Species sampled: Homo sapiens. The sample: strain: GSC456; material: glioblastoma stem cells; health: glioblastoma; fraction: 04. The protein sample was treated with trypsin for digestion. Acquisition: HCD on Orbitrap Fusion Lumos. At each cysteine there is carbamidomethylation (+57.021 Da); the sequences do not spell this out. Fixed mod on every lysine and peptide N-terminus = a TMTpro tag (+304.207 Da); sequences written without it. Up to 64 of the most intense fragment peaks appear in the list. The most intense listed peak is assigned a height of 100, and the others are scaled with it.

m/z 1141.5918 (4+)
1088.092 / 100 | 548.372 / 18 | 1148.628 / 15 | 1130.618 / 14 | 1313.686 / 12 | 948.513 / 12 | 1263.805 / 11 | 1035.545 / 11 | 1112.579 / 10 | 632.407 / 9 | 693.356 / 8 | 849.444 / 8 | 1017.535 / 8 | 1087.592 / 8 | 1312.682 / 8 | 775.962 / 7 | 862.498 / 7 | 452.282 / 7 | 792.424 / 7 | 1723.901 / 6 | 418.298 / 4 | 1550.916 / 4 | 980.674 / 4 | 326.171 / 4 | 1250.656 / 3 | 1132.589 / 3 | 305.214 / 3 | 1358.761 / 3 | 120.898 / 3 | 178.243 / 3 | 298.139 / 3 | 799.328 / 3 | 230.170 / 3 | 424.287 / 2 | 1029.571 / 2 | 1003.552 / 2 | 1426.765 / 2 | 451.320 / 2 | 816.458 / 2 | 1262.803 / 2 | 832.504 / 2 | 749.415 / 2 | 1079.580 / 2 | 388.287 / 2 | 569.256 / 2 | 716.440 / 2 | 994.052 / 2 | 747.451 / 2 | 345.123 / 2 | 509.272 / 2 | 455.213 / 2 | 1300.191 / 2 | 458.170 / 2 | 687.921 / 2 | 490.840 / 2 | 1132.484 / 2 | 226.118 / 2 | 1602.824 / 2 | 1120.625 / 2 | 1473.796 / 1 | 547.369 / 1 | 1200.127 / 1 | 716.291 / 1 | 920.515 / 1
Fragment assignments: 451.320 [y1 +K] | 548.372 [y2 +P] | 980.674 [y3 +K] | 490.840 [y3++] | 1263.805 [y5 +PW] | 632.407 [y5++] | 747.451 [y7++ +TE] | 1550.916 [y8 +G] | 775.962 [y8++] | 832.504 [y9++ +I] | 994.052 [y11++ +CY] | 1029.571 [y12++ +A] | 1200.127 [y15++ +DPE] | 1250.656 [y16++ +T] | 1300.191 [y17++ +V] | 418.298 [b1 +I] | 693.356 [b3 +CD] | 792.424 [b4 +V] | 849.444 [b5 +G] | 948.513 [b6 +V] | 1035.545 [b7 +S] | 1148.628 [b8 +L] | 1358.761 [b10 +PL] | 1473.796 [b11 +D] | 1602.824 [b12 +E] | 687.921 [y6-H2O++] | 1017.535 [b7-H2O] | 1130.618 [b8-H2O] | 920.515 [a6] | 298.139 [int PEA] | 326.171 [int PLD] | 455.213 [int PLDE] | 458.170 [int PEAC] | 569.256 [int PLDEN] | 716.291 [int PLDENM[Oxidation]] | 716.440 [int PWK] | 305.214 [whole tag]
Sequence: ICDVGVSLPLDENM[Oxidation]TVTDPEACYIGTEPWKPK [firm]
Molecular formula: C183[13C]21H323N41[15N]6O63S3; Monoisotopic mass: 4562.3205 Da; Precursor error: +3.9 ppm; Protein match: Lymphokine-activated killer T-cell-originated protein kinase (PBK, Q96KB5); Protein positions: 184-215; Precursor neutral mass: 4562.338 Da